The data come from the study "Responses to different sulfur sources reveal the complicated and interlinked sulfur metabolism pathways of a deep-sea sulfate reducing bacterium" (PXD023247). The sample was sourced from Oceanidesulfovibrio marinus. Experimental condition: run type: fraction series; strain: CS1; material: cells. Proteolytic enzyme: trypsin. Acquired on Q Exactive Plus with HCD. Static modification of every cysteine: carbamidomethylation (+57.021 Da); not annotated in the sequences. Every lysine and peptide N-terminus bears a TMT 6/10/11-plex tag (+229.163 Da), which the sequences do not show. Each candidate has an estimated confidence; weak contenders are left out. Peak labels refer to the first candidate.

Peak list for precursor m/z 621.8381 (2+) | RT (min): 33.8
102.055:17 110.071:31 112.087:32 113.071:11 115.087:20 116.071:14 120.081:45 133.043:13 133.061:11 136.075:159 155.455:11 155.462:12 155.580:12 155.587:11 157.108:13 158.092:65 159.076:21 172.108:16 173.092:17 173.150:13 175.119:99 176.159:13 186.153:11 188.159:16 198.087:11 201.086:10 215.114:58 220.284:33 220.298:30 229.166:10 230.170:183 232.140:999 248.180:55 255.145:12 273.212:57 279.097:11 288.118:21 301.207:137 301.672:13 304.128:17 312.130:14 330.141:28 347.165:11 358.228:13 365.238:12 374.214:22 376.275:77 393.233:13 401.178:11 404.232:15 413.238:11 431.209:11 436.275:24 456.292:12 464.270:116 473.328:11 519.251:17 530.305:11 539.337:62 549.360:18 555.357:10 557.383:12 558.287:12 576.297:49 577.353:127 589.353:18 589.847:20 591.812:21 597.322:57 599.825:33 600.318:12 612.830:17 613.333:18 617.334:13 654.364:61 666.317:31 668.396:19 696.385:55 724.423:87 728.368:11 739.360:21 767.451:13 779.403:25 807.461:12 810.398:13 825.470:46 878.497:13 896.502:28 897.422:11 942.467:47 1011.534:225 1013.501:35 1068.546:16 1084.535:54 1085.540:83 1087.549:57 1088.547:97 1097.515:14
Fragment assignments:
| m/z | ion |
|---|---|
| 175.119 | y1 |
| 232.140 | y2 |
| 347.165 | y3 |
| 519.251 | y5 |
| 666.317 | y6 |
| 779.403 | y7 |
| 942.467 | y8 |
| 301.207 | b1 |
| 464.270 | b2 |
| 577.353 | b3 |
| 724.423 | b4 |
| 825.470 | b5 |
| 896.502 | b6 |
| 1011.534 | b7 |
| 1068.546 | b8 |
| 157.108 | y1-H2O |
| 158.092 | y1-NH3 |
| 215.114 | y2-NH3 |
| 330.141 | y3-NH3 |
| 401.178 | y4-NH3 |
| 807.461 | b5-H2O |
| 878.497 | b6-H2O |
| 273.212 | a1 |
| 436.275 | a2 |
| 549.360 | a3 |
| 612.830 | prec-H2O²⁺ |
| 173.092 | int TA |
| 288.118 | int TAD |
| 112.087 | imm(R-NH3) |
| 120.081 | imm(F) |
| 136.075 | imm(Y) |
| 230.170 | whole tag |
| 613.333 | prec-H2O²⁺ 13C |
ID: AYLFTADGR
Probability: 99%
Formula: C54[13C]4H88N13[15N]O16
Theoretical neutral mass: 1241.6607 Da
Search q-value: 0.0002
From protein: MBL fold metallo-hydrolase (E8L03_03655, A0ABX6NCK7)
Residues: 926-934
Measured neutral mass: 1241.662 Da
Order not shown by the fragments: none